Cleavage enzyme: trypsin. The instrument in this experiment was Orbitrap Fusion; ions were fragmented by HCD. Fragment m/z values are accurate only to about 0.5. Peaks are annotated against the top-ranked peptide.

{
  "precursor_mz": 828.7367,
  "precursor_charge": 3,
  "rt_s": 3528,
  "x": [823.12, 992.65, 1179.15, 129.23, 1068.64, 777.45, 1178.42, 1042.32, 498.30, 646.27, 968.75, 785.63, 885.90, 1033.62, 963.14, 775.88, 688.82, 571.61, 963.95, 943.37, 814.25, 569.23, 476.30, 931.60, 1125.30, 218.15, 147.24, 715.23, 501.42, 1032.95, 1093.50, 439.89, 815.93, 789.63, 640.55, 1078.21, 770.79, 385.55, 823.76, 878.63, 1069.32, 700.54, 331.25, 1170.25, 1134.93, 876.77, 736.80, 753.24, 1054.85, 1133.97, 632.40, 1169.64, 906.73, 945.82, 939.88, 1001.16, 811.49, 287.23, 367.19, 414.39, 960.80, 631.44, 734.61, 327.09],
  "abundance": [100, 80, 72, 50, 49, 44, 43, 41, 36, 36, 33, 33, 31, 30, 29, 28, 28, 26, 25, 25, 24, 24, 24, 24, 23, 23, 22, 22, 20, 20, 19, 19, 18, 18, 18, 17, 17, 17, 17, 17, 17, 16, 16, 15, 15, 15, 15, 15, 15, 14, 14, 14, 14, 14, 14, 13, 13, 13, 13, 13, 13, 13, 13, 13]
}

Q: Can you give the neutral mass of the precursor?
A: 2483.188 Da; that is (m/z − 1.00728) times 3.

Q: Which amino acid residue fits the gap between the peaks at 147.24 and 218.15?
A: Observed 70.91, residue mass 71.04, matched to alanine (A).

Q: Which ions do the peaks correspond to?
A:
mz,ion
147.24,y1 +K
218.15,y2 +A
631.44,y12 2+
777.45,y14 2+ +EY
885.90,y16 2+ +TD
943.37,y17 2+ +D
1042.32,y19 2+ +VV
1178.42,y22 2+ +GDT
501.42,b5
715.23,b7 +VD
931.60,b9 +TD
498.30,b13 3+
968.75,b18 2+
646.27,b18 3+
1068.64,b20 2+ +EA
1133.97,b21 2+ +M
129.23,y1-H2O
331.25,y3-H2O
992.65,y18 2+ or y10
1169.64,b22 2+ or y22-H2O 2+
823.12,precursor-H2O 3+

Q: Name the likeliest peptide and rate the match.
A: KGDTVVDTDEYIRDGATVEAMAK
Estimated confidence: 0.99
Close rivals: n/a

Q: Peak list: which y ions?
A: y1, y2, y12, y14, y16, y17, y19 and y22.

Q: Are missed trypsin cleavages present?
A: 2, on the C-terminal side of K1 and R13.

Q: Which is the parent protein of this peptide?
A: Beta-ketothiolase (KEC54_19050, A0AAX3WAP5), residues 210 to 232 (other genes whose proteins hold it: 1).

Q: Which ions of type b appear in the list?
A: b5, b7, b9, b13, b18, b20 and b21.